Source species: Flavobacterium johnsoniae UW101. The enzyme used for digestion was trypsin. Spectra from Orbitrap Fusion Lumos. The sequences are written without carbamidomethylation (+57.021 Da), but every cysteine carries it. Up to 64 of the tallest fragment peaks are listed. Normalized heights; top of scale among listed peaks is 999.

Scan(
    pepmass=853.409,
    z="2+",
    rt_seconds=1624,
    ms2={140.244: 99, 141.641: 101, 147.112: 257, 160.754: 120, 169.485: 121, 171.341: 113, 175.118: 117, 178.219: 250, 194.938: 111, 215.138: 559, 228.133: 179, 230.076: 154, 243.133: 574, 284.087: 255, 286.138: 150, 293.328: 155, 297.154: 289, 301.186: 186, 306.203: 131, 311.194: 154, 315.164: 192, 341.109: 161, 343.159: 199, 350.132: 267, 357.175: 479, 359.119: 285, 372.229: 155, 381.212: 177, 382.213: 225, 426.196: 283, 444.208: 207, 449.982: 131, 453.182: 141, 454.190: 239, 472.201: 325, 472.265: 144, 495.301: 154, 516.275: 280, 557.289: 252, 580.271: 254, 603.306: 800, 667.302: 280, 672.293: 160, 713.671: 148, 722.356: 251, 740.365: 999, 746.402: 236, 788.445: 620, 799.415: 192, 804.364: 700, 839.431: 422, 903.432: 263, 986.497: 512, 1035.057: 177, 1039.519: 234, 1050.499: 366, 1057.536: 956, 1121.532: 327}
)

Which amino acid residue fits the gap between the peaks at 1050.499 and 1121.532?
The gap is 71.033, which matches alanine (A), residue mass 71.037.

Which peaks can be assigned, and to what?
147.112 -> y1, 580.271 -> y6, 667.302 -> y7, 804.364 -> y8, 903.432 -> y9, 1050.499 -> y10, 1121.532 -> y11, 243.133 -> b2, 472.201 -> b5, 1039.519 -> b10, 301.186 -> y3-64, 516.275 -> y6-64, 603.306 -> y7-64, 740.365 -> y8-64, 839.431 -> y9-64, 986.497 -> y10-64, 1057.536 -> y11-64, 454.190 -> b5-18, 215.138 -> a2, 444.208 -> a5, 230.076 -> GDG internal, 286.138 -> DGI internal, 343.159 -> GDGI internal, 357.175 -> DGIA internal, 359.119 -> EGDG internal

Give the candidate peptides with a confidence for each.
- IEGDGIAFVHSGGTM[Oxidation]AK, 99%

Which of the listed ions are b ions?
b2, b5 and b10.

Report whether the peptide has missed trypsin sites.
The peptide contains none.

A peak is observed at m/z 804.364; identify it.
Ion y8 is the peak at m/z 804.364: the last 8 residues (HSGGTMAK), charge 1+.

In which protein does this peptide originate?
TIGR00266 family protein (Fjoh_0692, A5FM34), residues 152 to 168.